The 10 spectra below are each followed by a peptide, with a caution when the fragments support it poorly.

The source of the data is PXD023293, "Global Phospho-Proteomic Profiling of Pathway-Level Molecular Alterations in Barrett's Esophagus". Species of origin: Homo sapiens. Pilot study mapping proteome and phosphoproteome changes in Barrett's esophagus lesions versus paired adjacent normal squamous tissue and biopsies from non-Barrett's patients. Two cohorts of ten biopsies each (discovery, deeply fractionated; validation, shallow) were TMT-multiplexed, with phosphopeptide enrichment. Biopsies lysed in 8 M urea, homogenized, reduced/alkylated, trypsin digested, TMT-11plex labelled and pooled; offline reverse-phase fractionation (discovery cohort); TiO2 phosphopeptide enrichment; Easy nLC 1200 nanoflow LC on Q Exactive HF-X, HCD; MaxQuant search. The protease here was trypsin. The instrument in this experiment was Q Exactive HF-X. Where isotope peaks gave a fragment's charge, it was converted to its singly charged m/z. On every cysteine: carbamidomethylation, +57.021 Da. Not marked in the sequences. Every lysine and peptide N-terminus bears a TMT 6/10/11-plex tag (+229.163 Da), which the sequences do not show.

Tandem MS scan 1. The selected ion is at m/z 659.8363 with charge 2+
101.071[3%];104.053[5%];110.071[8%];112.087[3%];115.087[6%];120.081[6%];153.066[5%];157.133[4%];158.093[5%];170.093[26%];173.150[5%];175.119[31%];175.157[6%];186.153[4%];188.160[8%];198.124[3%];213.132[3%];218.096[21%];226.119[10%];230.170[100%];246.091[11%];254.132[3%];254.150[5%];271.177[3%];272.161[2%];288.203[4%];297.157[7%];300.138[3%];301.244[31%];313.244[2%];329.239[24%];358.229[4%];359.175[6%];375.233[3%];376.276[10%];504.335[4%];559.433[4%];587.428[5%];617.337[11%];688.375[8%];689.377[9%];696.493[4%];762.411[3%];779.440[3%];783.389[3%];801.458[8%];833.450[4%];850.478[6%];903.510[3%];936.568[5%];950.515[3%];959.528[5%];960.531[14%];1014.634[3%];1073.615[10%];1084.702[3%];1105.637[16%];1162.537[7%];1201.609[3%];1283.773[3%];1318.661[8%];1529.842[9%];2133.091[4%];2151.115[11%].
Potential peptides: no reliable match

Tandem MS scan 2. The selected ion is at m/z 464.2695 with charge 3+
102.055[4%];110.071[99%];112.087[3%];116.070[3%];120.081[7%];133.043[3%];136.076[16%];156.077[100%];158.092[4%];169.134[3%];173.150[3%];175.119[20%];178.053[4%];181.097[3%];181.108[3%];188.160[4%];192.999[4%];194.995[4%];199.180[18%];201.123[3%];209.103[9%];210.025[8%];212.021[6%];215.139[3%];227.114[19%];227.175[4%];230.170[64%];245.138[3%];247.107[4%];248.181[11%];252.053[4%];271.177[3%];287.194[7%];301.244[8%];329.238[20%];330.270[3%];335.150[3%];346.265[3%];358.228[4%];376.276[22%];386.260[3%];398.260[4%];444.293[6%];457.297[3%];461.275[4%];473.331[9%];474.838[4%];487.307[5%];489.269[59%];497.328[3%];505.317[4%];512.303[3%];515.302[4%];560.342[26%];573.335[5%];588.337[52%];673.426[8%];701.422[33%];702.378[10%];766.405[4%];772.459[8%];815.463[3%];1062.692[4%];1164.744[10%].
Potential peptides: not identified

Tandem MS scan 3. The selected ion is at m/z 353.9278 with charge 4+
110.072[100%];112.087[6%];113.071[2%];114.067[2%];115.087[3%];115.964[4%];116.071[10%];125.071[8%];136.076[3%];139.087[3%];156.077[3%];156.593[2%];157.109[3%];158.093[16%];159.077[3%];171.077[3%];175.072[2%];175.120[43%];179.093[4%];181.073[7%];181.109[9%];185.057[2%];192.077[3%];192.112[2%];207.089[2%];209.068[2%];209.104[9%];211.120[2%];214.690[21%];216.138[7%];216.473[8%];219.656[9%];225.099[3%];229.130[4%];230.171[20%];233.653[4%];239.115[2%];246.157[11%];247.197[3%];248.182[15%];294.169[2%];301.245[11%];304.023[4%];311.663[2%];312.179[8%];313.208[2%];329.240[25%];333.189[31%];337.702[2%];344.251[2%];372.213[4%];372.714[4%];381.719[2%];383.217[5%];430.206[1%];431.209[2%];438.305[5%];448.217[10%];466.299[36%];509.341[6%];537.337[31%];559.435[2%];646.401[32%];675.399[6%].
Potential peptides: not identified

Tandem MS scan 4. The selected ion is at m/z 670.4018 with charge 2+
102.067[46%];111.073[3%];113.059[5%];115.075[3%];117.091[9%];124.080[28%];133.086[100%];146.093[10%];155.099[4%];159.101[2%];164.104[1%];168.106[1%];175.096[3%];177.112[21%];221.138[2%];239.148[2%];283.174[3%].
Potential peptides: not identified

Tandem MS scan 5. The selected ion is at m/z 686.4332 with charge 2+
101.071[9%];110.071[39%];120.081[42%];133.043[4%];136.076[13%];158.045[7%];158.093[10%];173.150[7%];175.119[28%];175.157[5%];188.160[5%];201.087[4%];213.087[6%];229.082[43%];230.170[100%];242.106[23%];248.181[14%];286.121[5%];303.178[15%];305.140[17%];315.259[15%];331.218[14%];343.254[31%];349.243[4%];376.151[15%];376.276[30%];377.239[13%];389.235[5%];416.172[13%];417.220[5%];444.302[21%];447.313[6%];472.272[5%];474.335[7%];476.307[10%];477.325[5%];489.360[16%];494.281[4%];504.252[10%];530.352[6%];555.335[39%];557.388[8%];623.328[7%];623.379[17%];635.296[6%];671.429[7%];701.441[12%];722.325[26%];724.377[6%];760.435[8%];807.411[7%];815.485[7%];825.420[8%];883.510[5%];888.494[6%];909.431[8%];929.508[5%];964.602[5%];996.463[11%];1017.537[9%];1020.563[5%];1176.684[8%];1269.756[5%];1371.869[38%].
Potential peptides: {"TLINPDIK": "80%"}
Matched peaks:
230.17,intact tag
331.22,b(1)+
376.28,y(1)+
444.30,b(2)+
489.36,y(2)+
557.39,b(3)+
671.43,b(4)+
701.44,y(4)+
815.49,y(5)+
883.51,b(6)+
1371.87,p+

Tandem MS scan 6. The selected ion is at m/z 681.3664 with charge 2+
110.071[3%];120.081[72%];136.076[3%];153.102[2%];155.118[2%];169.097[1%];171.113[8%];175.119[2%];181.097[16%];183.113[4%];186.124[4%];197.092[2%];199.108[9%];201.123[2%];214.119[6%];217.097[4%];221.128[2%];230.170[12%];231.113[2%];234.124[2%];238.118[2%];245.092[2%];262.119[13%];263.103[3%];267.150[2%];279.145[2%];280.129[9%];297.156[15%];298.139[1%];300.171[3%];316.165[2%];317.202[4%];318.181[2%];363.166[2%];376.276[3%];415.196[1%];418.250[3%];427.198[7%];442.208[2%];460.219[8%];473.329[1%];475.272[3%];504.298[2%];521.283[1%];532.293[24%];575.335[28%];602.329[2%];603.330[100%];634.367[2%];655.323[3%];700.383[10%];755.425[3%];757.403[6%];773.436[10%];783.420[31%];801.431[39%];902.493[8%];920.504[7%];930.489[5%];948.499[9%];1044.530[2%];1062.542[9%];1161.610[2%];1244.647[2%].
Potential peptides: unknown

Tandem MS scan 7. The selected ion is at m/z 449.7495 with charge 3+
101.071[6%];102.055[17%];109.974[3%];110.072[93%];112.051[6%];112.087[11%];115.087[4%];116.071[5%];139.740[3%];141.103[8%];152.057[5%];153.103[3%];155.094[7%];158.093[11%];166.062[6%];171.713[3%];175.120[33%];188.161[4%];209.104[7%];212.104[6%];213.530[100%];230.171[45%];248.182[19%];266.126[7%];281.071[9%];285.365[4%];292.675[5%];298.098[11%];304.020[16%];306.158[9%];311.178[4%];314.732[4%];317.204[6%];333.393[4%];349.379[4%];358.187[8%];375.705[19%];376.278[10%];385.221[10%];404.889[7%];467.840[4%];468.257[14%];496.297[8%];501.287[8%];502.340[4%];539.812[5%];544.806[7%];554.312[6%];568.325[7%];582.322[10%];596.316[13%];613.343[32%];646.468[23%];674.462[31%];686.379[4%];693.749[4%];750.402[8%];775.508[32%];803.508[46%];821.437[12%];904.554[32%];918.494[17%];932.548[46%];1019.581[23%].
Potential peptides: none found

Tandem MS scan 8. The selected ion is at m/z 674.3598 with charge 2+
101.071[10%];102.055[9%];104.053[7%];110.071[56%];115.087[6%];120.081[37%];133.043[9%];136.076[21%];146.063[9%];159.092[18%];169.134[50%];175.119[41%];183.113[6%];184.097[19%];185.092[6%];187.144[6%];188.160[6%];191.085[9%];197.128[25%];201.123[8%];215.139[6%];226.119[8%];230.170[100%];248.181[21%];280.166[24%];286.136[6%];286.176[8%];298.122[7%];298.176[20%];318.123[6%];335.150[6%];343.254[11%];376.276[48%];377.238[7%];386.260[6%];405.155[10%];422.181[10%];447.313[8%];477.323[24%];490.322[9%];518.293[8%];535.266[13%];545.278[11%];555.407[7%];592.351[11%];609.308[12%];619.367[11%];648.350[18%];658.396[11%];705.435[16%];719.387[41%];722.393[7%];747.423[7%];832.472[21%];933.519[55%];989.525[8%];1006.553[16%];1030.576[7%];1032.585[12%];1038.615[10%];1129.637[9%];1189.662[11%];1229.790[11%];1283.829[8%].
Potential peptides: no confident match

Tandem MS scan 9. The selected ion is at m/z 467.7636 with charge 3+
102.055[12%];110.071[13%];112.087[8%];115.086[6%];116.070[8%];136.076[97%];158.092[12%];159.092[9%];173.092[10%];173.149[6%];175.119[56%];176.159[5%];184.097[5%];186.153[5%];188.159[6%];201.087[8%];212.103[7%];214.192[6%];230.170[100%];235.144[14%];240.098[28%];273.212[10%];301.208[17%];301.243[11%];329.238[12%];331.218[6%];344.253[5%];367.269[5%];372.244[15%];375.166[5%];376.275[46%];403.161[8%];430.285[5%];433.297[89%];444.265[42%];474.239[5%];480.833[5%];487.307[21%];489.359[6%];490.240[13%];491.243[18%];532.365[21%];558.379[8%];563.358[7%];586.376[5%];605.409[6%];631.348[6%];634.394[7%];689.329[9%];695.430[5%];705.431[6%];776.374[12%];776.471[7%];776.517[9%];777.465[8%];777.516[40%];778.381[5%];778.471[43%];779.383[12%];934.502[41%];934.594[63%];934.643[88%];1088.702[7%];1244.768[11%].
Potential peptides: no confident match

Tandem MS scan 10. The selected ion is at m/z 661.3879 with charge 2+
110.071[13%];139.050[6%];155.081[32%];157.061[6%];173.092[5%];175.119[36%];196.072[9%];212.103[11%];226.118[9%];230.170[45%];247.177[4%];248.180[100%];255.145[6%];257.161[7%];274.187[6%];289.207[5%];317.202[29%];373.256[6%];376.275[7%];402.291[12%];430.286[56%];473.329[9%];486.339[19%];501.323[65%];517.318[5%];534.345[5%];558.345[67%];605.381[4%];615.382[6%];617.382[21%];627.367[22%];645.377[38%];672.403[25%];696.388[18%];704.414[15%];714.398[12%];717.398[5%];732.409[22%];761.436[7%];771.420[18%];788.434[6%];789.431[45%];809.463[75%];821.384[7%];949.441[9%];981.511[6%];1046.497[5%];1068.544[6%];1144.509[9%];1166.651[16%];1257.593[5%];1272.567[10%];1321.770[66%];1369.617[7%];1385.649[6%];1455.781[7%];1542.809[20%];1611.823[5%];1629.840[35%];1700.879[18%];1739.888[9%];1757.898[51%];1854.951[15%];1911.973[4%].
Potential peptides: unassigned